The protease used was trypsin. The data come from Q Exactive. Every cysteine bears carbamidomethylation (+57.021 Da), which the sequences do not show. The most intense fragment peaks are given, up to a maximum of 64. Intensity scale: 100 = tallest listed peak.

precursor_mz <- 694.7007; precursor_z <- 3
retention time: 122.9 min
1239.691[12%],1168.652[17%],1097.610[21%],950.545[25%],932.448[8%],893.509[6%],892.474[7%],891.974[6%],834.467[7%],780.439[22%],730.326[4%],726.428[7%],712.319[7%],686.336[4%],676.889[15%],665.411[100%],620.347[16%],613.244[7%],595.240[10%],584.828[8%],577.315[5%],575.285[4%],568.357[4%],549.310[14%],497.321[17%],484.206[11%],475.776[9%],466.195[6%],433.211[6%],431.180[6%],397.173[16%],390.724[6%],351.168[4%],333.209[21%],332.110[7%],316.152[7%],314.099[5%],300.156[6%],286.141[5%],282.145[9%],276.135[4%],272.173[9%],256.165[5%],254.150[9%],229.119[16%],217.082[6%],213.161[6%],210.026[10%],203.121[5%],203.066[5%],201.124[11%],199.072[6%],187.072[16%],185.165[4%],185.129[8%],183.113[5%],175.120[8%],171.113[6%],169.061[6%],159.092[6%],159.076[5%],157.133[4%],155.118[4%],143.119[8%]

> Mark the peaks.
143.119: internal GL-CO, 157.133: internal LA-CO, 159.076: a2, 169.061: b2-H2O, 171.113: internal GL, 175.120: y1, 185.129: internal LA, 185.165: internal VL-CO, 187.072: b2, 199.072: internal SE-H2O, 201.124: internal LD-CO, 203.066: internal DS, 213.161: internal VL, 217.082: internal SE, 229.119: internal LD, 256.165: internal LAA, 272.173: y2, 276.135: internal AFG, 282.145: b3-H2O, 286.141: internal GLD, 300.156: b3, 314.099: internal DSE-H2O, 316.152: internal LDS, 332.110: internal DSE, 333.209: y6 2+, 390.724: y7 2+, 397.173: b4-H2O, 431.180: internal DSEV, 433.211: internal FGID, 475.776: y9 2+, 484.206: b5-H2O, 497.321: y4, 549.310: y10 2+, 568.357: y5, 584.828: y11 2+, 613.244: b6-H2O, 620.347: y12 2+, 665.411: y6, 676.889: y13 2+, 712.319: b7-H2O, 726.428: y14 2+, 730.326: b7, 780.439: y7, 834.467: y16 2+, 891.974: y17 2+, 892.474: y17 2+ isotope, 950.545: y9, 1097.610: y10, 1168.652: y11, 1239.691: y12

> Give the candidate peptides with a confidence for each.
EGLDSEVLAAFGIDPAPKPR
P(correct): 0.99

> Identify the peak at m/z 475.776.
It is y9 2+ at m/z 475.776: the last 9 residues (GIDPAPKPR), charge 2+.

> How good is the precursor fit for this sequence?
Theory gives m/z 694.7004; the error is then +0.5 ppm.